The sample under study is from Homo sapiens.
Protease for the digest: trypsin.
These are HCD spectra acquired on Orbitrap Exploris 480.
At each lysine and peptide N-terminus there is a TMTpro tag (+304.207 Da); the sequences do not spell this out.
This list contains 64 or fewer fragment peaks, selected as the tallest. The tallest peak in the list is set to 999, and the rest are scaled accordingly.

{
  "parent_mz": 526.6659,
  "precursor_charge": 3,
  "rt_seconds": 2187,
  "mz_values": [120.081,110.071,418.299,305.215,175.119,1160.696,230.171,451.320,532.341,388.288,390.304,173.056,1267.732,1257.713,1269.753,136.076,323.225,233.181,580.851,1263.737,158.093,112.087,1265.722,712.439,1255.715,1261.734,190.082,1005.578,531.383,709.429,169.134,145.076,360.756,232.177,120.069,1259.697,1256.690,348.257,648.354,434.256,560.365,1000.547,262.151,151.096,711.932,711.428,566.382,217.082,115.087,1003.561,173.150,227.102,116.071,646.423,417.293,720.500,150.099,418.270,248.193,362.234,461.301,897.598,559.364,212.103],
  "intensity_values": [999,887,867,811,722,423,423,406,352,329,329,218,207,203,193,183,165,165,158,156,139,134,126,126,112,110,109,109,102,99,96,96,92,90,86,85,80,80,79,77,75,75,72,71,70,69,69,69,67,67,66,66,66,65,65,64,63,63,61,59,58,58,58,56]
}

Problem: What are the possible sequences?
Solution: LPVEDKIR (very strong, 98%)

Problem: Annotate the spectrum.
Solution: 175.119 [y1] | 720.500 [y3] | 360.756 [y3^2+] | 418.270 [y4^2+] | 1160.696 [y7] | 580.851 [y7^2+] | 418.299 [b1] | 158.093 [y1-17] | 390.304 [a1] | 112.087 [imm R-17] | 305.215 [tag ion]

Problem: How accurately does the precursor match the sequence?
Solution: -2.5 ppm, based on a calculated m/z of 526.6672.

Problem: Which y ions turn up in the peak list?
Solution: y1, y3, y4 and y7.

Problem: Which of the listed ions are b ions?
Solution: b1.